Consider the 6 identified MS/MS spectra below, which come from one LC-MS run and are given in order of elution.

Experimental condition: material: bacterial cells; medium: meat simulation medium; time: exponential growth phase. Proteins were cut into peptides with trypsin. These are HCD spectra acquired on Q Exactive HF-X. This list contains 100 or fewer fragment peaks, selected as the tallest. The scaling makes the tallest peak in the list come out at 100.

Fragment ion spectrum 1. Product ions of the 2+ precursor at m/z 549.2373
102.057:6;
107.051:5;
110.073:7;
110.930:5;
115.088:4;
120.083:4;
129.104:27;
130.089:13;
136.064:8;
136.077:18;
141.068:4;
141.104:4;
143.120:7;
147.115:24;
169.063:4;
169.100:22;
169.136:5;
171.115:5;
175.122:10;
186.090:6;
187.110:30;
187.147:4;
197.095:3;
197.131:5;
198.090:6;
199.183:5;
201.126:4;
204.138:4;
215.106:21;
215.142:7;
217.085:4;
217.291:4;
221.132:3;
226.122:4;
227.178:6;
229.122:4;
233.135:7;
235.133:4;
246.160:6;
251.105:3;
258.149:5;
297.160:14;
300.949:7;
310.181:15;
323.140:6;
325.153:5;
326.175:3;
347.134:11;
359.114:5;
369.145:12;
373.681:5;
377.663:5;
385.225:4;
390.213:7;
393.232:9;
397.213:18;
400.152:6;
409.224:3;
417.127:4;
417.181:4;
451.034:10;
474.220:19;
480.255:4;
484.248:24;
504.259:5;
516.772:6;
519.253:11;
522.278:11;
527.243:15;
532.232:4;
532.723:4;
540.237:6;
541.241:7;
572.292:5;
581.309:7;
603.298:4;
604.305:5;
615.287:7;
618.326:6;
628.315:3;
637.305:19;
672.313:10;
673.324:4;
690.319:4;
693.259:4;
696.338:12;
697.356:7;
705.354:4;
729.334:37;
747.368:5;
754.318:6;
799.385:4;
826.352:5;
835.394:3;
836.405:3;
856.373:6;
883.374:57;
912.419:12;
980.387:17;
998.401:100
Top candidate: VDGD[Dehydrated]GGMSSYK, probability 90%
Mass error: +9.6 ppm
Matched intensity: 47%
What each peak is: 147.115 -> y1 +K | 310.181 -> y2 +Y | 397.213 -> y3 +S | 484.248 -> y4 +S | 615.287 -> y5 +M | 672.313 -> y6 +G | 729.334 -> y7 +G | 826.352 -> y8 +D[Dehydrated] | 883.374 -> y9 +G | 998.401 -> y10 +D | 215.106 -> b2 +VD | 369.145 -> b4 +GD[Dehydrated] | 129.104 -> y1-H2O | 130.089 -> y1-NH3 | 980.387 -> y10-H2O | 197.095 -> b2-H2O | 187.110 -> a2 | 540.237 -> precursor-H2O(2+) | 251.105 -> SY internal | 136.077 -> Y immonium

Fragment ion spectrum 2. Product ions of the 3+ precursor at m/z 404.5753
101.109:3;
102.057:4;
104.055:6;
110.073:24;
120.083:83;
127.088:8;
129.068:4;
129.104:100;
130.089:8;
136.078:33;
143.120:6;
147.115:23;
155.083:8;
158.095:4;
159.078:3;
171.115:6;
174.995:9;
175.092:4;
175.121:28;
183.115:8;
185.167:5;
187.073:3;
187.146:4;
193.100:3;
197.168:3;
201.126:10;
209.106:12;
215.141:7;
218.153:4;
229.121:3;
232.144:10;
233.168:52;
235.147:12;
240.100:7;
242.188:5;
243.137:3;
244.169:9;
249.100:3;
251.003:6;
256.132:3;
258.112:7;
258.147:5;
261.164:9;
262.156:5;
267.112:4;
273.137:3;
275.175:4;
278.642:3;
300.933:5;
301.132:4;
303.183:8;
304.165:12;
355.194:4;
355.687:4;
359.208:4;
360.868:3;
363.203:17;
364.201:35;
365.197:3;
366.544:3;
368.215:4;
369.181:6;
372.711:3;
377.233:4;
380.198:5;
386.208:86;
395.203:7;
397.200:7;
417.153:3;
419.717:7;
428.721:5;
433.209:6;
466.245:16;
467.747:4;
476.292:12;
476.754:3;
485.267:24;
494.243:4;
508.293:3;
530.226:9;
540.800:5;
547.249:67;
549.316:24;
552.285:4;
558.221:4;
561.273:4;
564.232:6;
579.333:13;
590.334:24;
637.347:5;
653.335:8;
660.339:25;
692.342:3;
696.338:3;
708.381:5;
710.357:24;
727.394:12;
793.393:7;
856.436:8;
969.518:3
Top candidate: LKLEHNLTSR picked at isotope +1, probability 99%
Matched intensity: 26%
What each peak is: 175.121 -> y1 +R | 262.156 -> y2 +S | 363.203 -> y3 +T | 476.292 -> y4 +L | 590.334 -> y5 +N | 727.394 -> y6 +H | 364.201 -> y6(2+) | 856.436 -> y7 +E | 428.721 -> y7(2+) | 969.518 -> y8 +L | 485.267 -> y8(2+) | 549.316 -> y9(2+) +K | 366.544 -> y9(3+) | 242.188 -> b2 +LK | 368.215 -> b6(2+) | 158.095 -> y1-NH3 | 355.194 -> y6-H2O(2+) | 355.687 -> y6-NH3(2+) | 419.717 -> y7-H2O(2+) | 476.754 -> y8-NH3(2+) | 540.800 -> y9-NH3(2+) | 359.208 -> b6-H2O(2+) | 365.197 -> HNL internal | 380.198 -> LEH internal | 466.245 -> HNLT internal | 494.243 -> LEHN internal | 508.293 -> KLEH internal | 101.109 -> K immonium | 102.057 -> E immonium | 110.073 -> H immonium

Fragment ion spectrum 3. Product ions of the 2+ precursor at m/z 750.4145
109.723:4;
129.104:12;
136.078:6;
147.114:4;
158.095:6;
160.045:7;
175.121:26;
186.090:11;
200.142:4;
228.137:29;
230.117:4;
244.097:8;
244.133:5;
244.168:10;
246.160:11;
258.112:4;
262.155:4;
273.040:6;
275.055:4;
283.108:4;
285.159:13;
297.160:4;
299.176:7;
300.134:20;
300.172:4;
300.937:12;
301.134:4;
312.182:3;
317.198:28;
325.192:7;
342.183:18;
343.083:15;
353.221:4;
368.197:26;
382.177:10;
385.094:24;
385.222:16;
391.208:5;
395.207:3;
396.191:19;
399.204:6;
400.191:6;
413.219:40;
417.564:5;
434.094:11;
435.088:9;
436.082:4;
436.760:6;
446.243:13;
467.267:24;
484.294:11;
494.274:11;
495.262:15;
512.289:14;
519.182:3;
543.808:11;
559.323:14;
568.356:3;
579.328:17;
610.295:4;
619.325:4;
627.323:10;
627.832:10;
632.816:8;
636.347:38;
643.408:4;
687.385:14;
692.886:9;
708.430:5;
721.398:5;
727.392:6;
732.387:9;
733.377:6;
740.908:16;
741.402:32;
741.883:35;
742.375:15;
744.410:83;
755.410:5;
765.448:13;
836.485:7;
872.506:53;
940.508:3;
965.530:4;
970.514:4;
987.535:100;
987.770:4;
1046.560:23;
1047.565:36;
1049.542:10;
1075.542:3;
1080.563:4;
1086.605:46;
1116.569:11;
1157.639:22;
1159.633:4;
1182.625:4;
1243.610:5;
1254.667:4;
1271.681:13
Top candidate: GGINAVDKGQLEAAR picked at isotope +1, probability 99%
Matched intensity: 63%
What each peak is: 175.121 -> y1 +R | 246.160 -> y2 +A | 317.198 -> y3 +A | 446.243 -> y4 +E | 559.323 -> y5 +L | 687.385 -> y6 +Q | 744.410 -> y7 +G | 872.506 -> y8 +K | 436.760 -> y8(2+) | 987.535 -> y9 +D | 494.274 -> y9(2+) | 1086.605 -> y10 +V | 543.808 -> y10(2+) | 1157.639 -> y11 +A | 579.328 -> y11(2+) | 1271.681 -> y12 +N | 636.347 -> y12(2+) | 692.886 -> y13(2+) +I | 721.398 -> y14(2+) +G | 228.137 -> b3 +GGI | 342.183 -> b4 +N | 413.219 -> b5 +A | 512.289 -> b6 +V | 755.410 -> b8 +DK | 940.508 -> b10 +GQ | 1182.625 -> b12 +LE | 627.323 -> b13(2+) +A | 158.095 -> y1-NH3 | 300.172 -> y3-NH3 | 727.392 -> y7-NH3 | 970.514 -> y9-NH3 | 1254.667 -> y12-NH3 | 627.832 -> y12-NH3(2+) | 395.207 -> b5-H2O | 396.191 -> b5-NH3 | 495.262 -> b6-NH3 | 610.295 -> b7-NH3 | 200.142 -> a3 | 385.222 -> a5 | 484.294 -> a6 | 740.908 -> precursor-H2O(2+) | 741.402 -> precursor-NH3(2+) | 186.090 -> NA internal | 244.133 -> DK internal | 285.159 -> GIN internal | 299.176 -> INA internal

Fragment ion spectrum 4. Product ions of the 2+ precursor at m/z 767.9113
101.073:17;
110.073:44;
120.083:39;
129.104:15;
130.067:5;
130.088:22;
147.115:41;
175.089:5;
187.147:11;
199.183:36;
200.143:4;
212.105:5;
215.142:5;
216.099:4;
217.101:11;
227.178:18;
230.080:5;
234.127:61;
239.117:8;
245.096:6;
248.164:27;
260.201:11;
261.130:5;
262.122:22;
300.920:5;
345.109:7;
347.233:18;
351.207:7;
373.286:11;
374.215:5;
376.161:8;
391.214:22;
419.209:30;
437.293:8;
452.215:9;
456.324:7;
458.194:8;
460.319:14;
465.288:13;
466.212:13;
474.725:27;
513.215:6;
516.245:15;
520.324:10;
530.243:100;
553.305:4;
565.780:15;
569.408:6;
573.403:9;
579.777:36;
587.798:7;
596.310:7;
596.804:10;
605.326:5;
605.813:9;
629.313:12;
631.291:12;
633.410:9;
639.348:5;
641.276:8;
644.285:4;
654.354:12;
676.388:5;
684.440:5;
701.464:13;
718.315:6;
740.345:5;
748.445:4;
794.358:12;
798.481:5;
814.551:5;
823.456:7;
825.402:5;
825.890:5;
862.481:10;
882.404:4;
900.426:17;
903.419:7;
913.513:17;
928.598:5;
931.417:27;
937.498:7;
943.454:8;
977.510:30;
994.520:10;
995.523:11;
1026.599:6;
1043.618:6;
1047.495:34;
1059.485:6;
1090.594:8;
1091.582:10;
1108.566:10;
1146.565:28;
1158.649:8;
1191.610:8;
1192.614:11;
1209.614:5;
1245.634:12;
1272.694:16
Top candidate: NFNDDNIQLLVTK picked at isotope +1, probability 99%
Matched intensity: 28%
What each peak is: 147.115 -> y1 +K | 248.164 -> y2 +T | 347.233 -> y3 +V | 460.319 -> y4 +L | 573.403 -> y5 +L | 701.464 -> y6 +Q | 814.551 -> y7 +I | 928.598 -> y8 +N | 1043.618 -> y9 +D | 1158.649 -> y10 +D | 1272.694 -> y11 +N | 262.122 -> b2 +NF | 129.104 -> y1-H2O | 130.088 -> y1-NH3 | 684.440 -> y6-NH3 | 1026.599 -> y9-NH3 | 245.096 -> b2-NH3 | 234.127 -> a2 | 345.109 -> NDD internal | 458.194 -> DDNI internal | 101.073 -> Q immonium | 120.083 -> F immonium

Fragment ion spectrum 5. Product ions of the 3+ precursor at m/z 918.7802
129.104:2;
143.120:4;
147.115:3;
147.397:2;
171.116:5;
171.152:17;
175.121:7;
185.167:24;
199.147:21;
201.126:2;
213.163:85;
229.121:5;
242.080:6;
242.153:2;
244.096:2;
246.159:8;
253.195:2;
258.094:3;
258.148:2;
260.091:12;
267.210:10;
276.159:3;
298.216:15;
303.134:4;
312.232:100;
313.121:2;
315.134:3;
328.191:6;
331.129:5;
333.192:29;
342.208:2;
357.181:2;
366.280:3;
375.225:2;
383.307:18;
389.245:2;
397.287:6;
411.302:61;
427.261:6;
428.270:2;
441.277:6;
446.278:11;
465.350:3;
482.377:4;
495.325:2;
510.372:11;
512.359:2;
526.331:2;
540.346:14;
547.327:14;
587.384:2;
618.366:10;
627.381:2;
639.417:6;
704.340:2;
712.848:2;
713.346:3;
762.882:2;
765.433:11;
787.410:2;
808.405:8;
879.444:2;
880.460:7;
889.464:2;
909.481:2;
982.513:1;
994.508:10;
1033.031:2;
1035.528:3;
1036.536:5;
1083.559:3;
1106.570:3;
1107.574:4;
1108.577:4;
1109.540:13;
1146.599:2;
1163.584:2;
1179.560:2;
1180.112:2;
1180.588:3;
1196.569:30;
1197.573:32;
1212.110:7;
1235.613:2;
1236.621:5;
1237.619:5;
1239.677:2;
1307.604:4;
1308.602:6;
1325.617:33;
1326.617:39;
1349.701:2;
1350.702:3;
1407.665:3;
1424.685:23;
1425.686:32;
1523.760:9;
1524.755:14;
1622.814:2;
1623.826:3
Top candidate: GSDAPC[Carbamidomethyl]TTSVGM[Oxidation]DASKEDLIDVLVEK picked at isotope +1, probability 90%
Matched intensity: 7%
What each peak is: 147.115 -> y1 +K | 276.159 -> y2 +E | 375.225 -> y3 +V | 587.384 -> y5 +VL | 889.464 -> y16(2+) | 982.513 -> y18(2+) +SV | 1033.031 -> y19(2+) +T | 1083.559 -> y20(2+) +T | 1163.584 -> y21(2+) +C[Carbamidomethyl] | 1212.110 -> y22(2+) +P | 260.091 -> b3 +GSD | 331.129 -> b4 +A | 129.104 -> y1-H2O | 258.148 -> y2-H2O | 880.460 -> y16-H2O(2+) | 1180.112 -> y22-CH4SO(2+) | 242.080 -> b3-H2O | 313.121 -> b4-H2O | 303.134 -> a4

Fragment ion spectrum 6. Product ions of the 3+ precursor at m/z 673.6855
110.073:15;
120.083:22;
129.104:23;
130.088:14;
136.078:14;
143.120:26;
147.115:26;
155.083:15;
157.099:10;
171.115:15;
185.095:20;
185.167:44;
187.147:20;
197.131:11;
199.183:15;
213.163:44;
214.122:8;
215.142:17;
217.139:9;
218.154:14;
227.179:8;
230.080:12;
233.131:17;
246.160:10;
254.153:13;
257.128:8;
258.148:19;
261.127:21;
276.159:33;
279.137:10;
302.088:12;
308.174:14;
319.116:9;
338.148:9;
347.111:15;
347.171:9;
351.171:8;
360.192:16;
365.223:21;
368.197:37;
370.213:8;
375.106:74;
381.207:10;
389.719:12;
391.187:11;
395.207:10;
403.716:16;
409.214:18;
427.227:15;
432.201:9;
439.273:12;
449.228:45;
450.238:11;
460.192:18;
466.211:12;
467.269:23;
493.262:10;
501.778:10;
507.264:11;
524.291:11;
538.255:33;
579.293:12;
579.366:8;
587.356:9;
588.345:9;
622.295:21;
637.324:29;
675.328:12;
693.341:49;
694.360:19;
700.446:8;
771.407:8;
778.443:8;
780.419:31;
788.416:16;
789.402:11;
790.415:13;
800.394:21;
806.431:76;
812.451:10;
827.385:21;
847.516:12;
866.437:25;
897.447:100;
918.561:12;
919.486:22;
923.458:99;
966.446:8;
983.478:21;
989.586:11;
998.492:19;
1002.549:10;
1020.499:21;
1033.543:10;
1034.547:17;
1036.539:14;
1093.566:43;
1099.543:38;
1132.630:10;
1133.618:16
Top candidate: EAHQLNLLTTPYVFDEK picked at isotope +1, probability 99%
Matched intensity: 38%
What each peak is: 147.115 -> y1 +K | 276.159 -> y2 +E | 391.187 -> y3 +D | 538.255 -> y4 +F | 637.324 -> y5 +V | 800.394 -> y6 +Y | 897.447 -> y7 +P | 449.228 -> y7(2+) | 998.492 -> y8 +T | 1099.543 -> y9 +T | 338.148 -> b3 +EAH | 466.211 -> b4 +Q | 579.293 -> b5 +L | 693.341 -> b6 +N | 347.171 -> b6(2+) | 806.431 -> b7 +L | 403.716 -> b7(2+) | 129.104 -> y1-H2O | 130.088 -> y1-NH3 | 258.148 -> y2-H2O | 675.328 -> b6-H2O | 788.416 -> b7-H2O | 789.402 -> b7-NH3 | 395.207 -> b7-NH3(2+) | 1002.549 -> b9-H2O | 501.778 -> b9-H2O(2+) | 507.264 -> PYVF internal | 622.295 -> PYVFD internal | 110.073 -> H immonium | 120.083 -> F immonium | 136.078 -> Y immonium